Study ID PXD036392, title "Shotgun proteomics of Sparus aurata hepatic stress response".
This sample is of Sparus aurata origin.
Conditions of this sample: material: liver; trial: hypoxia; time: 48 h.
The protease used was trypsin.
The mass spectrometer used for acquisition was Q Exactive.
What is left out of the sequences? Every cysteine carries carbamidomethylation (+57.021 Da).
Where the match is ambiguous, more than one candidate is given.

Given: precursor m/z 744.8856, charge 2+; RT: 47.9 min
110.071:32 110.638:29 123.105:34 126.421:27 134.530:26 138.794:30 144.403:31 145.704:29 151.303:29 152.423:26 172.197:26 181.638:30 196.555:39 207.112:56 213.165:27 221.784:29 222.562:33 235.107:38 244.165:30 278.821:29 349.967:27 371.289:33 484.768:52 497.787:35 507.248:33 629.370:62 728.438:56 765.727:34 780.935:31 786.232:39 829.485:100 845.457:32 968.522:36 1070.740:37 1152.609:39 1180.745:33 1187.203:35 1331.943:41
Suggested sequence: VDTDTQTVVLQGGR
Probability correct: 0.60
Peak assignments: 829.485 y8, 629.370 y6, 728.438 y7